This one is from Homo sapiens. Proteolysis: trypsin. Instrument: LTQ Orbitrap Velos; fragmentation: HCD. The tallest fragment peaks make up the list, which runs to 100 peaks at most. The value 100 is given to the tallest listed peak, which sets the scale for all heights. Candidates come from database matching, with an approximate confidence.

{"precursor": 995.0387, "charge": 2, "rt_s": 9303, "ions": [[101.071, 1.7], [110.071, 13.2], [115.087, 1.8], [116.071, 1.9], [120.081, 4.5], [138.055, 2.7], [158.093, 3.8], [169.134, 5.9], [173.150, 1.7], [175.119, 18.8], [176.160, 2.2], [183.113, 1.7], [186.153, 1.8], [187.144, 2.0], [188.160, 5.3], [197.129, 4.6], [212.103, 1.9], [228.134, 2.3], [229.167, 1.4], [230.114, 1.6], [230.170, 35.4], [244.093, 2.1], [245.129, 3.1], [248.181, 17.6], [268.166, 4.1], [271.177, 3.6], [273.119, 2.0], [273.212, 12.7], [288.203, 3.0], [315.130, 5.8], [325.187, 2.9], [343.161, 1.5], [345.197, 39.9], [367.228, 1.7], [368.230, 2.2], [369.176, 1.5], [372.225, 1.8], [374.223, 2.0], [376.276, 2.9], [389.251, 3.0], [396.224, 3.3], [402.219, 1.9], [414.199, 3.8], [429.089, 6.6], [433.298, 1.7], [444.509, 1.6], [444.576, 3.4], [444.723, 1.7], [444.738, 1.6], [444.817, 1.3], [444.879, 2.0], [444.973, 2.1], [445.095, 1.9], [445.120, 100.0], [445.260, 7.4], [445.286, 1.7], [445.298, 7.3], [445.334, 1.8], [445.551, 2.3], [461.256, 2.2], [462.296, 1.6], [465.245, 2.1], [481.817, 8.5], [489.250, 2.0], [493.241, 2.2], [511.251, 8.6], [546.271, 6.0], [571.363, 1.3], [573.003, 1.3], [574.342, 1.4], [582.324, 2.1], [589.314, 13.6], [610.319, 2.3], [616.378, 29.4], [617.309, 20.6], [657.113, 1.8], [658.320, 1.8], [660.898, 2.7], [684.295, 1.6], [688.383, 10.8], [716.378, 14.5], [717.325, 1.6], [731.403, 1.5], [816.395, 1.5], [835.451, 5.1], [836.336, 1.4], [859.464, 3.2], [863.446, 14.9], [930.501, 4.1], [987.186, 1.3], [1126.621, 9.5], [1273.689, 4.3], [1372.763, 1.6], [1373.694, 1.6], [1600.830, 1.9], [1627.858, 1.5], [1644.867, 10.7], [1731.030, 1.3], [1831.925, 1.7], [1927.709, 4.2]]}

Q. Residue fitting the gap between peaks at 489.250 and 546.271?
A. The residue matching the gap of 57.021 is glycine (G), residue mass 57.021.

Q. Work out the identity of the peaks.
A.
m/z 175.119: y1 +R
m/z 288.203: y2 +L
m/z 389.251: y3 +T
m/z 616.378: y5 +VQ
m/z 731.403: y6 +D
m/z 859.464: y8 +GA
m/z 930.501: y9 +A
m/z 1126.621: y11 +PV
m/z 1273.689: y12 +F
m/z 1372.763: y13 +V
m/z 1644.867: y17
m/z 345.197: b1 +[+229.1629]-N[+0.9840]
m/z 402.219: b2 +G
m/z 489.250: b3 +S
m/z 546.271: b4 +G
m/z 617.309: b5 +A
m/z 716.378: b6 +V
m/z 863.446: b7 +F
m/z 1373.694: b13
m/z 1600.830: b15 +VQ
m/z 158.093: y1-NH3
m/z 271.177: y2-NH3
m/z 372.225: y3-NH3
m/z 1627.858: y17-NH3
m/z 374.223: a2
m/z 461.256: a3
m/z 589.314: a5
m/z 688.383: a6
m/z 835.451: a7
m/z 228.134: int(GAV)
m/z 244.093: int(GAD)
m/z 268.166: int(PVA)
m/z 273.119: int(GSGA)
m/z 315.130: int(AGAD)
m/z 325.187: int(PVAG)
m/z 343.161: int(DVQ)
m/z 396.224: int(PVAGA)
m/z 414.199: int(ADVQ)
m/z 511.251: int(PVAGAD)
m/z 101.071: Imm-Q
m/z 120.081: Imm-F
m/z 230.170: tag ion

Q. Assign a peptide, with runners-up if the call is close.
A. [+229.1629]-N[+0.9840]GSGAVFPVAGADVQTLR
Confidence: almost certain

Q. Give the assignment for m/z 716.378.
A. m/z 716.378 is b6: the first 6 residues (NGSGAV), charge 1+.